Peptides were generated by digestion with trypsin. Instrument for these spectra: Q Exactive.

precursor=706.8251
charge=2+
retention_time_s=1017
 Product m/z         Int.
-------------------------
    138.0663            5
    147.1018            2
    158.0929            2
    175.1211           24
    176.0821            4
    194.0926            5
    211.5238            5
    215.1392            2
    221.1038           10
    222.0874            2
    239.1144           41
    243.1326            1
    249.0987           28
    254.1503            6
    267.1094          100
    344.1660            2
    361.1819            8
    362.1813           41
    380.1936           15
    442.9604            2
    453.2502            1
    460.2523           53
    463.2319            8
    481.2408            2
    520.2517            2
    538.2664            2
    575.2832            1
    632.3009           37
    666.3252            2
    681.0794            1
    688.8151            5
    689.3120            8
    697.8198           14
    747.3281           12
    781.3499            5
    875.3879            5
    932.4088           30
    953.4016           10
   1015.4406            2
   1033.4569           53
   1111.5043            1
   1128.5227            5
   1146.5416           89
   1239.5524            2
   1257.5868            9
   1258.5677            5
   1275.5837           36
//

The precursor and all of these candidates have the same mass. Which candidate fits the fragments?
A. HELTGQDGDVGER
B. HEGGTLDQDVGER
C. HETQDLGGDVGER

A fits best. Matched b and y fragment ions: 18 for A, 8 for B and 11 for C.

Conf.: almost certain, 99%
Identified fragments: b2+ = 267.11 | y11+ = 1146.54 | y10+ = 1033.46 | y4+ = 460.25 | a2+ = 239.11 | b3-H2O+ = 362.18 | y6+ = 632.30 | y12+ = 1275.58 | y9+ = 932.41 | b2-H2O+ = 249.10 | y1+ = 175.12 | b3+ = 380.19 | parent-H2O++ = 697.82 | y7+ = 747.33 | b9+ = 953.40 | b4-H2O+ = 463.23 | y3+ = 361.18 | b7+ = 781.35 | y12-NH3+ = 1258.57 | y8+ = 875.39 | y11-H2O+ = 1128.52 | internal LT = 215.14 | b5+ = 538.27 | y1-NH3+ = 158.09 | b4+ = 481.24 | y10-H2O+ = 1015.44 | b6+ = 666.33 | b5-H2O+ = 520.25 | y5+ = 575.28 | internal EL = 243.13 | a4+ = 453.25